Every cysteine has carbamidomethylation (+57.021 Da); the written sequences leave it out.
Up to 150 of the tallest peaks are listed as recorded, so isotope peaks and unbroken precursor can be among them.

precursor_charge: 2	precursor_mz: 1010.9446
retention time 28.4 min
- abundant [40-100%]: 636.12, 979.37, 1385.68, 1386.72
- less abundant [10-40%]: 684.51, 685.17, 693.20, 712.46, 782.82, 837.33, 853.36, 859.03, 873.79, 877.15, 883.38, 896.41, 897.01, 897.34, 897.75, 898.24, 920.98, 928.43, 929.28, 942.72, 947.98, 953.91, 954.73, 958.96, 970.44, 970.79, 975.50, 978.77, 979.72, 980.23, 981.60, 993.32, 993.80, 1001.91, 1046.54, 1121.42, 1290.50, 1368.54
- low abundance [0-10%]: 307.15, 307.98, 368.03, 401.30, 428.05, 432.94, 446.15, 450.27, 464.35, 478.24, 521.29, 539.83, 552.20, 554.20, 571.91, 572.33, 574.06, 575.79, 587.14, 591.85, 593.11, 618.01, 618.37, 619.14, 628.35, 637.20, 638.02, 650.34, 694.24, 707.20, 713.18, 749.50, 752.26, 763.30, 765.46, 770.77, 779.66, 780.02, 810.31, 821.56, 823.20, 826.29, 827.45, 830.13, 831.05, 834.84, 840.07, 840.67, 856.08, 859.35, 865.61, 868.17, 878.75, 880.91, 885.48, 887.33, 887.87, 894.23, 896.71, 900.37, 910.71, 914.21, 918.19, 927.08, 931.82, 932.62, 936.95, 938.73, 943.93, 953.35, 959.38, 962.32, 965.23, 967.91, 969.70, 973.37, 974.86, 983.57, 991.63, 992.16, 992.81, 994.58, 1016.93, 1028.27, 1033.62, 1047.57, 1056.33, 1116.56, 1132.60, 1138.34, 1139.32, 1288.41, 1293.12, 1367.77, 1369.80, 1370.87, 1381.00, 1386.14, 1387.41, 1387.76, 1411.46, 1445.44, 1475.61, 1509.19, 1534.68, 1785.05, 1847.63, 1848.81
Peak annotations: b5-H2O (446.15), b5 (464.35), b6 (521.29), b7-H2O (618.37), b7 (636.12), b7+i (637.20), y12-H2O^2 (684.51), y6 (712.46), y8 (883.38), b10 (975.50), precursor-H2O^2 (1001.91), y9 (1046.54), y9+i (1047.57), b11-NH3 (1121.42), b11 (1138.34), y12-H2O (1367.77), y12 (1385.68)
Likeliest peptide: TGM[Oxidation]GTGDPNQYGNHSDVVR [90%]
Elemental formula: C81H125N27O32S
Precursor error: +2.1 ppm
Explained intensity: 18%
Cleavages seen: 6 of 18
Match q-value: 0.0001
Precursor neutral mass: 2019.875 Da

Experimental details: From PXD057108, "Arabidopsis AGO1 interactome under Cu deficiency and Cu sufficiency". The sample material stems from Arabidopsis thaliana. Experimental condition: strain: Col-0; material: seedlings; time: 12 days growth; extract: Strep-Tactin affinity purification of TST-AGO1 complexes. The digesting enzyme was trypsin. For these measurements the instrument was Orbitrap Fusion and fragmentation was done by CID. Fragments were measured at unit resolution, so match them within 0.5 m/z.